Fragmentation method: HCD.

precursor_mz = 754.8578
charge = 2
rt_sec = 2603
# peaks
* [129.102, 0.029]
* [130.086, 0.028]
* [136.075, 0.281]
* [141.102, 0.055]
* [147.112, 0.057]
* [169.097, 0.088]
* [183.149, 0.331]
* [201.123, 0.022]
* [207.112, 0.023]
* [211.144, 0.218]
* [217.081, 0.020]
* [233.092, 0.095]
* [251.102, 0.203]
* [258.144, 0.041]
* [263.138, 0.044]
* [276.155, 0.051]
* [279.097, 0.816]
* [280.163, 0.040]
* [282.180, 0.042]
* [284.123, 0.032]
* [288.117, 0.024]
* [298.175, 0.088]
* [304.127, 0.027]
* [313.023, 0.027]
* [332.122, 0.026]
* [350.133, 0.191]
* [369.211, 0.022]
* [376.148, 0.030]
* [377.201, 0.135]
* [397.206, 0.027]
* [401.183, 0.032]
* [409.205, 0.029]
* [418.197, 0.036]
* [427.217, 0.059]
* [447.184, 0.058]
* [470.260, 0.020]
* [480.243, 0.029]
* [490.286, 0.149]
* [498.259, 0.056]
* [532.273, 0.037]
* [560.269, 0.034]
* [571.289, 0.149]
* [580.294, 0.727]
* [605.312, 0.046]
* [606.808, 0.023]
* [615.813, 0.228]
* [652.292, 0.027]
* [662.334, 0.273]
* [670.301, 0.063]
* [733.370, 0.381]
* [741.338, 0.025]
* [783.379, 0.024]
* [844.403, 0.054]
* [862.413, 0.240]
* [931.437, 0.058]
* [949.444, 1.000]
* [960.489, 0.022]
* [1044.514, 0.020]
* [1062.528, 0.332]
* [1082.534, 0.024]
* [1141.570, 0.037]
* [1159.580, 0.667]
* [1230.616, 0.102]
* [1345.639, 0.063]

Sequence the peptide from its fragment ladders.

The uncharged mass of the precursor at m/z 754.8578 (2+) is 1507.701 Da.

The y-ion series, read from the C-terminus, with a start of 19.018 (water plus a proton):
y1 147.112: +128.094 = K
y2 276.155: +129.043 = E
y3 377.201: +101.046 = T
y4 490.286: +113.085 = L/I
y5 605.312: +115.026 = D
y6 662.334: +57.022 = G
y7 733.370: +71.036 = A
y8 862.413: +129.043 = E
y9 949.444: +87.031 = S
y10 1062.528: +113.084 = L/I
y11 1159.580: +97.052 = P
y12 1230.616: +71.036 = A
y13 1345.639: +115.023 = D
Gap from the last y ion to MH+: 163.07 = Y

The b series goes from the N-terminus, and its starting value is a proton (1.007):
b2 279.097: +278.090 = possibly D + Y, or F + M, or M + M(+15.99) (order not shown)
b3 350.133: +71.036 = A
b4 447.184: +97.051 = P
b5 560.269: +113.085 = L/I

With a calculated mass of 1507.704 Da, YDAPLSEAGDLTEK is the matched peptide. The steps do not tell L from I, so the letters chosen there are not shown by the ladders.

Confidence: high, 99%
Ion assignments: y1 147.112, y2 276.155, y3 377.201, y4 490.286, y5 605.312, y6 662.334, y7 733.370, y8 862.413, y9 949.444, y10 1062.528, y11 1159.580, y11 2+ 580.294, y12 1230.616, y12 2+ 615.813, y13 1345.639, b2 279.097, b3 350.133, b4 447.184, b5 560.269, y1-H2O 129.102, y1-NH3 130.086, y2-H2O 258.144, y8-H2O 844.403, y9-H2O 931.437, y10-H2O 1044.514, y11-H2O 1141.570, y11-H2O 2+ 571.289, y12-H2O 2+ 606.808, b3-H2O 332.122, a2 251.102, a5 532.273, internal AP-CO 141.102, internal AP 169.097, internal PL-CO 183.149, internal LS 201.123, internal PL 211.144, internal SE 217.081, internal PLS-H2O 280.163, internal APL 282.180, internal DAP 284.123, internal SEA 288.117, internal PLS 298.175, internal APLS 369.211, internal DAPL 397.206, internal PLSE 427.217, Y immonium 136.075